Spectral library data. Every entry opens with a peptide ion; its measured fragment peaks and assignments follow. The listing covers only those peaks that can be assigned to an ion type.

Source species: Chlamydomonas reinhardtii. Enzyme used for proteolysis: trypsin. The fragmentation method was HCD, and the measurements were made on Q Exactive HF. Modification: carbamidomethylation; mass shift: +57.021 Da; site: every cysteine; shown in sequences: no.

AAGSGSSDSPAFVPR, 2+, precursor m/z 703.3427
BEGIN PEAKS
115.087, 44 a2
120.081, 100 imm. F
143.082, 53 b2
145.061, 14 internal GS
169.097, 15 internal PA
175.119, 33 y1
200.103, 27 b3
219.149, 77 internal FV-CO
247.144, 26 internal FV
272.172, 84 y2
371.239, 26 y3
686.399, 81 y6
773.427, 63 y7
888.446, 20 y8
975.491, 38 y9
1062.518, 28 y10
1119.547, 35 y11
END PEAKS
Certainty: 99%

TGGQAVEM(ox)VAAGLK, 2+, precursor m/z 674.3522
BEGIN PEAKS
101.072, 43 imm. Q
104.053, 33 imm. M
129.102, 36 y1-H2O
131.082, 31 a2
147.113, 51 y1
159.076, 100 b2
200.103, 33 internal AAG
216.098, 46 b3
243.109, 43 internal GGQ
257.124, 36 internal GQA
317.218, 55 y3
344.157, 69 b4
388.256, 55 y4
415.191, 44 b5
558.364, 27 y6
705.398, 33 y7
770.444, 76 y8-CH4SO
834.437, 96 y8
933.512, 65 y9
1004.546, 70 y10
END PEAKS
Certainty: 99%

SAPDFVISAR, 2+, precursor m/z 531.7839
BEGIN PEAKS
120.081, 32 imm. F
131.081, 65 a2
159.077, 22 b2
175.119, 42 y1
333.189, 35 y3
360.156, 56 internal PDF
446.273, 88 y4
452.748, 24 y8^2
459.224, 18 internal PDFV
545.342, 62 y5
692.409, 100 y6
807.437, 96 y7
904.489, 41 y8
END PEAKS
Certainty: 99%

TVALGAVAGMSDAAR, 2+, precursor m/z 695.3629
BEGIN PEAKS
129.066, 22 internal GA
173.129, 88 a2
175.119, 41 y1
201.123, 100 b2
228.134, 23 internal GAV
242.150, 25 internal ALG
244.167, 23 a3
272.160, 71 b3
317.192, 32 y3
495.290, 19 b6-H2O
519.250, 19 y5
707.311, 52 y7
778.353, 71 y8
877.411, 48 y9
948.451, 18 y10
1005.475, 88 y11
1118.573, 19 y12
1189.586, 29 y13
END PEAKS
Certainty: 99%

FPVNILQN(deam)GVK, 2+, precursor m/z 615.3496
BEGIN PEAKS
120.081, 100 imm. F
129.102, 42 y1-H2O
130.086, 33 y1-NH3
147.113, 52 y1
169.133, 85 internal PV-CO
197.128, 52 internal PV
200.139, 13 internal NI-CO
214.118, 12 internal VN
217.133, 75 a2
228.134, 13 internal NI
245.128, 67 b2
272.124, 14 internal N(deam)GV
303.203, 54 y3
311.171, 40 internal PVN
344.197, 12 b3
418.230, 49 y4
424.256, 21 internal PVNI
458.240, 13 b4
529.263, 16 y5-NH3
541.813, 24 y10^2
546.289, 22 y5
659.372, 51 y6
772.458, 23 y7
886.498, 84 y8
985.569, 43 y9
1082.621, 13 y10
END PEAKS
Certainty: 99%

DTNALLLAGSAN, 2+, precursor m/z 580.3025
BEGIN PEAKS
133.061, 100 y1
185.129, 13 internal AL
186.087, 10 y2-H2O
187.072, 17 y2-NH3
189.087, 11 a2
198.087, 35 internal TN-H2O
199.071, 9 b2-H2O
204.098, 32 y2
216.098, 21 internal TN
217.081, 10 b2
227.175, 9 internal LL
242.149, 7 internal LAG
269.125, 27 internal TNA-H2O
287.135, 30 internal TNA
299.172, 11 internal NAL
313.114, 12 b3-H2O
329.181, 8 internal LAGS
330.140, 10 y4-H2O
331.124, 28 b3
348.151, 10 y4
374.165, 8 a4
400.220, 8 internal TNAL
402.162, 53 b4
419.188, 16 y5
515.246, 23 b5
532.272, 10 y6
611.305, 9 b6-NH3
628.331, 16 b6
END PEAKS
Certainty: 99%